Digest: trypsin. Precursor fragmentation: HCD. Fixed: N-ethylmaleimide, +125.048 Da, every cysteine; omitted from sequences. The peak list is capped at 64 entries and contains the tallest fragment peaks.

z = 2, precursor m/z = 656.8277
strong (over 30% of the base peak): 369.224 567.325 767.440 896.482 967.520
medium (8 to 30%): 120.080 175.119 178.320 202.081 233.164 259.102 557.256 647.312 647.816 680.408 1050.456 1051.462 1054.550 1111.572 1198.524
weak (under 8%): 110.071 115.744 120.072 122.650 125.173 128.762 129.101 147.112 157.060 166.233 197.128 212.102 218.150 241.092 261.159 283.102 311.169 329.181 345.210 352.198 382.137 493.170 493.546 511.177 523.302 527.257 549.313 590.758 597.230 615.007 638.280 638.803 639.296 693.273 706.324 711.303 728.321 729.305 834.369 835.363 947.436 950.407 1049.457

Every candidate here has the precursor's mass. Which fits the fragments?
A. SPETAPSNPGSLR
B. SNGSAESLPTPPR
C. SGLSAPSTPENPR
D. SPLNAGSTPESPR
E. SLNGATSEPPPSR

The answer is B.

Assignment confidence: very strong
Fragment ions:
y5: 567.325
y7: 767.440
y8: 896.482
y3: 369.224
y9: 967.520
y11: 1111.572
y10: 1054.550
b2: 202.081
y6: 680.408
b3: 259.102
precursor-H2O++: 647.816
y1: 175.119
b8-H2O: 728.321
b3-H2O: 241.092
y5-H2O: 549.313
b8-NH3: 729.305
y3-NH3: 352.198